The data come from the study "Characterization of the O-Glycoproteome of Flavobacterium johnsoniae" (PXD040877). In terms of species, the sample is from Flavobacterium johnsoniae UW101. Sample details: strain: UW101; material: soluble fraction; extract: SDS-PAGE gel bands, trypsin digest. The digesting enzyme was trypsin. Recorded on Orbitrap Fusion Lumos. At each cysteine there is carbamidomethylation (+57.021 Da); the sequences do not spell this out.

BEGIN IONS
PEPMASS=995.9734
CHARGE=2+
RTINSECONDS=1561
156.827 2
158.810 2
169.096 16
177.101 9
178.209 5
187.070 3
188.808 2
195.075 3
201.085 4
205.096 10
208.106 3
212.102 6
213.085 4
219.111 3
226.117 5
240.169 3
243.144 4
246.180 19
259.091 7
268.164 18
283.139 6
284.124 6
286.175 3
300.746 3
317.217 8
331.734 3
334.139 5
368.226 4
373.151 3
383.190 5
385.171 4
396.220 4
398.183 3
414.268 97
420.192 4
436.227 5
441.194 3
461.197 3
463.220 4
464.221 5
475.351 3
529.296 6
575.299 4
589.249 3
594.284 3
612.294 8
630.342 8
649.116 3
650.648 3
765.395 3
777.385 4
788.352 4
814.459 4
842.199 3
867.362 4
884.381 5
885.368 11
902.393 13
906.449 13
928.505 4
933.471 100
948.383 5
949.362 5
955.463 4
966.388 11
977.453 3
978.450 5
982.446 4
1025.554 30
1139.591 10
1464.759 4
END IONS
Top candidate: GFEEM[Oxidation]NKNPNALTDPAVK (confidence 0.99)
Calculated mass: 1989.9466 Da | Intensity explained: 51% | Protein: RagB/SusD domain protein (Fjoh_2712, A5FGD1) | Species: Flavobacterium johnsoniae | Precursor neutral mass: 1989.932 Da | Order taken from the database: G1-F2, E4-K7, A11-L12, V17-K18
Fragment matches: 177.101 a_2 | 205.096 b_2 | 246.180 y_2 | 268.164 int. PAV | 283.139 int. PNA | 284.124 int. DPA | 286.175 int. ALT | 317.217 y_3 | 334.139 b_3 | 383.190 int. DPAV | 385.171 int. TDPA | 396.220 int. PNAL | 414.268 y_4 | 529.296 y_5 | 589.249 b_10(2+) | 612.294 int. PNALTD | 630.342 y_6 | 788.352 b_7-64 | 814.459 y_8 | 902.393 b_8-64 | 928.505 y_9 | 948.383 b_8-18 | 949.362 b_8-17 | 966.388 b_8 | 1025.554 y_10 | 1139.591 y_11